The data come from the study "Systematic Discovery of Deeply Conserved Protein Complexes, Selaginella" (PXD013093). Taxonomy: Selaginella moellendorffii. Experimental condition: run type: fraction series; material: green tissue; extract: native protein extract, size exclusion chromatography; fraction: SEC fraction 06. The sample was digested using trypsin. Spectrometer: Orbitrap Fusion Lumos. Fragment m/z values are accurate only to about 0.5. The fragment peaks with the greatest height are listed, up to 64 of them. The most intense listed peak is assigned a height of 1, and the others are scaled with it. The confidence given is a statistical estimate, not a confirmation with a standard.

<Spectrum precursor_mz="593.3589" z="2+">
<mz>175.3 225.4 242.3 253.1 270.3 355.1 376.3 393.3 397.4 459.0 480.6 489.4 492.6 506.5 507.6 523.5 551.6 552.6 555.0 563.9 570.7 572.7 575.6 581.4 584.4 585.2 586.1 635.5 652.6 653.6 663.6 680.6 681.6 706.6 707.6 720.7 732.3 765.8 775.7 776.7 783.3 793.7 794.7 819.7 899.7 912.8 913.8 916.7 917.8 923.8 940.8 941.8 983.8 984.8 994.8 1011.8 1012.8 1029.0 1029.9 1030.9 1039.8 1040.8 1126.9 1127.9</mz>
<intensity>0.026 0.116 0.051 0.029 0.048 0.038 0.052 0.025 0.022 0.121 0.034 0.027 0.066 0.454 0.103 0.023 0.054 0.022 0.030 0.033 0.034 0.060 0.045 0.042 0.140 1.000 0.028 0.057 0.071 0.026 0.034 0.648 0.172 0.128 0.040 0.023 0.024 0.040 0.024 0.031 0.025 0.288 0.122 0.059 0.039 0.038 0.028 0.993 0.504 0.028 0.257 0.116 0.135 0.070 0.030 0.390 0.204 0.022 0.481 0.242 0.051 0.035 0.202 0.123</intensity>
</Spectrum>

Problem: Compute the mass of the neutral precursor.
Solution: With 1.00728 as the proton mass, (m/z − 1.00728) × 2 = 1184.703 Da.

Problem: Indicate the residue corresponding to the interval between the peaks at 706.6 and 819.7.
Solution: Gap of 113.1 observed, consistent with residue mass 113.1 for leucine or isoleucine (L/I).

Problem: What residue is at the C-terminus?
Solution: That is arginine (R).

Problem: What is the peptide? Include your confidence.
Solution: RIPLAELFAR (prob. 0.99)

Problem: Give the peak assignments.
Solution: 175.3 y1+, 242.3 a2+, 270.3 b2+, 376.3 y3-NH3+, 393.3 y3+, 459.0 y8++, 480.6 b4+, 489.4 y4-NH3+, 506.5 y4+, 507.6 y4+ iso1, 551.6 b5+, 552.6 b5+ iso1, 584.4 precursor-H2O++, 635.5 y5+, 652.6 a6+, 663.6 b6-NH3+, 680.6 b6+, 681.6 b6+ iso1, 706.6 y6+, 707.6 y6+ iso1, 775.7 b7-H2O+, 776.7 b7-NH3+, 793.7 b7+, 794.7 b7+ iso1, 819.7 y7+, 899.7 y8-NH3+, 912.8 a8+, 916.7 y8+, 917.8 y8+ iso1, 923.8 b8-NH3+, 940.8 b8+, 941.8 b8+ iso1, 983.8 a9+, 994.8 b9-NH3+, 1011.8 b9+, 1029.9 y9+, 1030.9 y9+ iso1

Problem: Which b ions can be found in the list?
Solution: b2, b4, b5, b6, b7, b8 and b9.